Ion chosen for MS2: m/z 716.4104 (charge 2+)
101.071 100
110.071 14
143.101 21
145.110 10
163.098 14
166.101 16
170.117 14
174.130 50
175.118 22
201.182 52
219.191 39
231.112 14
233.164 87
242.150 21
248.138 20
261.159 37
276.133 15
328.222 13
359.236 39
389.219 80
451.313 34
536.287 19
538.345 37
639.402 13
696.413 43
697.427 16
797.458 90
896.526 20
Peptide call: FLQFVTGTSK(+304.21), probability 0.99
Modifications: an iTRAQ 8-plex tag on K10
Chemical formula: C60[13C]7H106N15[15N]O18
Precursor mass error: -1.0 ppm
Explained intensity: 65%
Bonds covered: 8 of 9
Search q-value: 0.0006
Measured neutral mass: 1430.806 Da
Order taken from the database: F1-L2
Assignments: 451.313 [y1], 538.345 [y2], 639.402 [y3], 696.413 [y4], 797.458 [y5], 896.526 [y6], 261.159 [b2], 389.219 [b3], 536.287 [b4], 233.164 [a2], 242.150 [internal LQ], 248.138 [internal QF-CO], 276.133 [internal QF], 101.071 [imm. Q]

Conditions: Cleavage enzyme: trypsin. Run on Q Exactive.